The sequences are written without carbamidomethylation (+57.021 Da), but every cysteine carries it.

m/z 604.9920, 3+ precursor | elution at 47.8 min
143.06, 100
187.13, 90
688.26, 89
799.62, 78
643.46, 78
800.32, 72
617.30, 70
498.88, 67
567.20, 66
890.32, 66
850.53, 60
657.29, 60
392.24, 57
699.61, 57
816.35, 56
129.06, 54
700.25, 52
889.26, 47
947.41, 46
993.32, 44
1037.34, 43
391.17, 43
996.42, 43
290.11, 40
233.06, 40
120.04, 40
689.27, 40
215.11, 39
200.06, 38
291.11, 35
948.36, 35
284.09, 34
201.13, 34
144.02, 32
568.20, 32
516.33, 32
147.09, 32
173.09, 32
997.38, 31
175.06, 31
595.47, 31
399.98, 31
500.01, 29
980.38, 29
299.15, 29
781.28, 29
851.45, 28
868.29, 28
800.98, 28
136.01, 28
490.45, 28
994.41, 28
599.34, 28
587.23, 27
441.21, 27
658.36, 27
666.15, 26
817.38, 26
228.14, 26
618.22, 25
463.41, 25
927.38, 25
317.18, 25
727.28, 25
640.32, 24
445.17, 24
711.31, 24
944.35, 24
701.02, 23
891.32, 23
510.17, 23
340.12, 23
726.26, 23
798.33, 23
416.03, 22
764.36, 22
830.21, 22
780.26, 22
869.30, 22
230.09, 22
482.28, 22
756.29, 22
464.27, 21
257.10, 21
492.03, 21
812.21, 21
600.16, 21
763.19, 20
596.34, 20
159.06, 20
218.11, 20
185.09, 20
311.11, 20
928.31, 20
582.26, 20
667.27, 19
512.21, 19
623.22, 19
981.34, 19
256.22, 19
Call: AALNAAQASAQQATAQVAK
Chance of being right: 0.99
Calculated mass: 1811.9490 Da
Share of listed intensity explained: 27%
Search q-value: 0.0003
Species: Exaiptasia diaphana
Precursor neutral mass: 1811.954 Da
Fragment matches:
129.06 → y1-H2O+
143.06 → b2+
147.09 → y1+
200.06 → y2-H2O+
218.11 → y2+
228.14 → a3+
256.22 → b3+
299.15 → y3-H2O+
317.18 → y3+
399.98 → b9++
441.21 → b5+
445.17 → y4+
512.21 → b6+
516.33 → y5+
587.23 → y12++
617.30 → y6+
618.22 → y6+ M+1
623.22 → b7-NH3+
640.32 → b7+
688.26 → y7+
689.27 → y7+ M+1
711.31 → b8+
798.33 → b9+ or b17++
816.35 → y8+
817.38 → y8+ M+1
944.35 → y9+

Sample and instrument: Organism of origin: Exaiptasia diaphana. Recorded for this sample: material: host tissue fraction (symbionts removed). Proteins were cut into peptides with trypsin. Mass spectrometer Orbitrap Fusion Lumos, fragmentation HCD. Low-resolution MS/MS; allow 0.5 m/z on fragment masses.